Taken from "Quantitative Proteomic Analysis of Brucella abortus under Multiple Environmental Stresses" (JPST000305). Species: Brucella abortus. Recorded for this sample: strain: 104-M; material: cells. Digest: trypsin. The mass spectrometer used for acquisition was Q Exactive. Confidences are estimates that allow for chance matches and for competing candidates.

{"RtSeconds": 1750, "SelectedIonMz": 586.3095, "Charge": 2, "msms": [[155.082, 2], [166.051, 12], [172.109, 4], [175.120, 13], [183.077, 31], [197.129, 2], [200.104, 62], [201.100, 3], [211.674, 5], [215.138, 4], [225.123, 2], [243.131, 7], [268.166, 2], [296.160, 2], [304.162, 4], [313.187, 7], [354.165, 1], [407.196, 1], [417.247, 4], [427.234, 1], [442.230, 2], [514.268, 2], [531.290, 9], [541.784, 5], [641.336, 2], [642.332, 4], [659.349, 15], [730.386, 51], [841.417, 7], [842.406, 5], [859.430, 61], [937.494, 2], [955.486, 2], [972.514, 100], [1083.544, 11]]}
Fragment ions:
y1 +R: 175.120
y2 +E: 304.162
y3 +L: 417.247
y4 +N: 531.290
y5 +Q: 659.349
y6 +A: 730.386
y7 +E: 859.430
y8 +L: 972.514
b2 +AQ: 200.104
b3 +L: 313.187
b4 +E: 442.230
y4-NH3: 514.268
y7-H2O: 841.417
y7-NH3: 842.406
y8-NH3: 955.486
y9-NH3: 1083.544
y9-H2O^2: 541.784
b2-NH3: 183.077
b3-NH3: 296.160
a2: 172.109
internal AQNL: 427.234
Top candidate: AQLEAQNLER (99%)
Modifications: none | Monoisotopic mass: 1170.5993 Da | Matched intensity: 89% | Bond coverage: 8 of 9 | Taxon: Brucella abortus